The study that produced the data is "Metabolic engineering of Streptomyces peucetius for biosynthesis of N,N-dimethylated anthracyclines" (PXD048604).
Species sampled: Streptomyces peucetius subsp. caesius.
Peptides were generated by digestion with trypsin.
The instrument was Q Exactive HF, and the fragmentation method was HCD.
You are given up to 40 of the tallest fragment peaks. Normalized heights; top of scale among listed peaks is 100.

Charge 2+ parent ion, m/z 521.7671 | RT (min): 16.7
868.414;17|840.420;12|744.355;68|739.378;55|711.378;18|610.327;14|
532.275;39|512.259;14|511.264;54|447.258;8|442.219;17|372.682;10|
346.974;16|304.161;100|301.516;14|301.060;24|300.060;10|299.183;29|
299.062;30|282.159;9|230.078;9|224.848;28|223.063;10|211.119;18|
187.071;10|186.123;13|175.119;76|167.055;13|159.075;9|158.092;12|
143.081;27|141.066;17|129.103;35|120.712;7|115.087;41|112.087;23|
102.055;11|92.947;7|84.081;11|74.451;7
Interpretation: AARPDVEER, probability 99%
Matched intensity: 67%
Bonds covered: 6 of 8
Measured neutral mass: 1041.520 Da
Order not shown by the fragments: P4-D5
Ions assigned: 175.119 is y1 +R | 304.161 is y2 +E | 532.275 is y4 +VE | 744.355 is y6 +PD | 372.682 is y6^2+ | 143.081 is b2 +AA | 299.183 is b3 +R | 511.264 is b5 +PD | 610.327 is b6 +V | 739.378 is b7 +E | 868.414 is b8 +E | 158.092 is y1-NH3 | 442.219 is y7-NH3^2+ | 282.159 is b3-NH3 | 115.087 is a2 | 711.378 is a7 | 840.420 is a8 | 102.055 is imm. E | 112.087 is imm. R-NH3